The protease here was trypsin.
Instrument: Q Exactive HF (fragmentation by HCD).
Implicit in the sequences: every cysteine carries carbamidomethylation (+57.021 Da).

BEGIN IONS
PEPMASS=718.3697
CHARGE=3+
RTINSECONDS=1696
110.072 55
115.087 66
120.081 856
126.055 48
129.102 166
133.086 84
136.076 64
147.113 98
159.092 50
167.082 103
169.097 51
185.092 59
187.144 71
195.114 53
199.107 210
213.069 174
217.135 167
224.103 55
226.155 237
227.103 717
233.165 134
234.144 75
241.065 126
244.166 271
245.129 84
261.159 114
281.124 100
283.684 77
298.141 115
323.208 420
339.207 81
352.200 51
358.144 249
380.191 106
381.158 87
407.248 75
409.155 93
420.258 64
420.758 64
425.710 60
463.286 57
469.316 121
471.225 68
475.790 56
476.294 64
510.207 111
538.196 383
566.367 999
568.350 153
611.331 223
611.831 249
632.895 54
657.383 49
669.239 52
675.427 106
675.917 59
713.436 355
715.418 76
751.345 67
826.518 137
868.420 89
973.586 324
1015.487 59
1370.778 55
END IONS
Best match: CICTGSEVSSVFIFPPKPK
Reliability: probable, 90%
Molecular formula: C97H153N23O28S2; Calculated monoisotopic mass: 2152.0697 Da; Precursor mass error: +8.2 ppm; Share of listed intensity explained: 42%; Cleavages seen: 7 of 18; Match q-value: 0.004; Measured neutral mass: 2152.087 Da; Order not shown by the fragments: C1-V11, P16-K17
Fragment matches: 566.367 y5; 120.081 imm(F); 323.208 PPK internal; 713.436 y6; 973.586 y8; 244.166 y2; 226.155 y2-H2O; 129.102 y1-H2O; 826.518 y7; 469.316 y4; 147.113 y1; 283.684 y5(2+); 420.258 PPKP internal